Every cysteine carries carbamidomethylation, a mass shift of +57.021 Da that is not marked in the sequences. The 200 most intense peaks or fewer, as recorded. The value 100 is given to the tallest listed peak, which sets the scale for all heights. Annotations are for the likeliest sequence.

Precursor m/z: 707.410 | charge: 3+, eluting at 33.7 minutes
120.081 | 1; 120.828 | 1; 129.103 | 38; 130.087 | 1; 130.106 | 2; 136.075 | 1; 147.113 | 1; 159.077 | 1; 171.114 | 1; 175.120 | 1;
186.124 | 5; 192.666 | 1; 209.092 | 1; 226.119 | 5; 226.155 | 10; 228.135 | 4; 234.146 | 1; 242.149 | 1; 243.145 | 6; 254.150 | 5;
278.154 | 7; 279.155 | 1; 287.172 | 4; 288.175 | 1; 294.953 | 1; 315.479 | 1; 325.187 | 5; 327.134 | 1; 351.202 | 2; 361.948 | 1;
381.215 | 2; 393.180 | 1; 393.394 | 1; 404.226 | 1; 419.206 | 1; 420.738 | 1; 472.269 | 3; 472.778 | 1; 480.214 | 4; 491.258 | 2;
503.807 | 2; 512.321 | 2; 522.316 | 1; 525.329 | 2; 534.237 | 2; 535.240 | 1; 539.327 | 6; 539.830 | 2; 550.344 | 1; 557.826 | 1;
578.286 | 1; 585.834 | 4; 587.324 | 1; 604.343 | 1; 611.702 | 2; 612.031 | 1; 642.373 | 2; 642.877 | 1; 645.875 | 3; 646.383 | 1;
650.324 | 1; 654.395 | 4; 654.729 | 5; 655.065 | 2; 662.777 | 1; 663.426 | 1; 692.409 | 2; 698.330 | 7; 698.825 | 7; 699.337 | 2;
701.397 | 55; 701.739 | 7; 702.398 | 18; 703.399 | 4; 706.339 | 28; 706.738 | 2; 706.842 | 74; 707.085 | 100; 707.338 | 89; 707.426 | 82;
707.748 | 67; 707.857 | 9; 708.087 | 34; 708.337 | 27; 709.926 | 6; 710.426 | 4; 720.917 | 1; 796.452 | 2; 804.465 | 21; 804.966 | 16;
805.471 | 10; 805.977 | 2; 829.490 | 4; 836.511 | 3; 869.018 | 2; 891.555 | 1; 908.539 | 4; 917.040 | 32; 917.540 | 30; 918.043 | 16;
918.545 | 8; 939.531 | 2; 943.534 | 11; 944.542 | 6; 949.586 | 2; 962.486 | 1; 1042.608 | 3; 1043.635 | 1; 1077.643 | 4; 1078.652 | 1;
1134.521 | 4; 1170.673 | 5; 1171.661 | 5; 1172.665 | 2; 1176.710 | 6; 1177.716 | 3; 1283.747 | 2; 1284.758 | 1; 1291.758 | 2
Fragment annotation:
707.09: parent+++
707.43: parent+++ iso1
701.40: y7
917.04: y19++
917.54: y19++ iso1
804.47: y17++
702.40: y7 iso1
804.97: y17++ iso1
918.04: y19++ iso2
943.53: y9
805.47: y17++ iso2
226.16: int(KP)
918.55: y19++ iso3
709.93: b15++
539.33: b12++
1176.71: b13
243.15: int(NK)
944.54: y9 iso1
226.12: int(PAG)
186.12: int(GK)
654.73: y20+++ iso1
325.19: int(PAGV)
654.40: y20+++
829.49: y8
287.17: b3
710.43: b15++ iso1
1077.64: b12
703.40: y7 iso2
585.83: y12++
228.14: int(AGV)
1042.61: y10
1177.72: b13 iso1
472.27: y9++
645.88: b14++
539.83: b12++ iso1
805.98: y17++ iso3
1283.75: y13
655.07: y20+++ iso2
642.37: y13++
351.20: y7++
491.26: y5
949.59: b10
512.32: b5
503.81: b11++
1078.65: b12 iso1
642.88: y13++ iso1
175.12: y1
1284.76: y13 iso1
604.34: y6
288.18: b3 iso1
404.23: y4
242.15: int(LGA)
159.08: b2
171.11: int(LG)
Plausible peptides:
1. TGKPKPAGVLGAVNKPLSATGR selected as M+1 (confidence 0.90)
Mods: none
Theoretical neutral mass: 2118.2273 Da
Backbone bonds with an ion: 14 of 21
Taxon: Homo sapiens
Observed mass: 2119.208 Da (M+1 peak)
Order taken from the database: T1-G2, P4-K5, P6-V9, A19-G21

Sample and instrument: The analysed material came from Homo sapiens. Frag. method: HCD.